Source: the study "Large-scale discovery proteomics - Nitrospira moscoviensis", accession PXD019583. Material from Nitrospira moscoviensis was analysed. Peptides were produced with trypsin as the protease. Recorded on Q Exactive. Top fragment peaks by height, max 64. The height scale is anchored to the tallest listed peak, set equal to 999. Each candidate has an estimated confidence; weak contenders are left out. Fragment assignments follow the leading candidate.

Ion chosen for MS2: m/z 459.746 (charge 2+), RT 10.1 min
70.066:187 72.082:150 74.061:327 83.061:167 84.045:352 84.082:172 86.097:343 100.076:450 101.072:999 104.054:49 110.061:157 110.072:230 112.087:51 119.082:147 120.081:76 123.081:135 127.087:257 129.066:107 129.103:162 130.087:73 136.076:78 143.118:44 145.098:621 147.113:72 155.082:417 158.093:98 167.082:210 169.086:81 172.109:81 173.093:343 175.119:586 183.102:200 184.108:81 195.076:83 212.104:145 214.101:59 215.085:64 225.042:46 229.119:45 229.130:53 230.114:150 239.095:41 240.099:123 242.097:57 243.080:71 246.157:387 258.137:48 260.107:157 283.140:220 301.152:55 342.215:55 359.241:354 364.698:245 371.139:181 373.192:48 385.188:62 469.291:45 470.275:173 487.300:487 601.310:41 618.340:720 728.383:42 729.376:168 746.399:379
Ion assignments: [(175.12, "y1"), (246.16, "y2"), (359.24, "y3"), (487.30, "y4"), (618.34, "y5"), (746.40, "y6"), (173.09, "b2"), (301.15, "b3"), (158.09, "y1-NH3"), (229.13, "y2-NH3"), (342.22, "y3-NH3"), (469.29, "y4-H2O"), (470.28, "y4-NH3"), (601.31, "y5-NH3"), (729.38, "y6-NH3"), (155.08, "b2-H2O"), (283.14, "b3-H2O"), (145.10, "a2"), (212.10, "TQ-H2O internal"), (230.11, "TQ internal"), (260.11, "QM internal"), (373.19, "MQL internal"), (74.06, "Imm-T"), (84.05, "Imm-Q-NH3"), (86.10, "Imm-L/I"), (101.07, "Imm-Q"), (104.05, "Imm-M"), (112.09, "Imm-R-NH3")]
Candidate: ATQMQLAR
Reliability: 0.99
PTMs: none | Intensity explained: 64% | Organism: Nitrospira moscoviensis | Precursor neutral mass: 917.477 Da | Order not fixed by the main ion series: A1-T2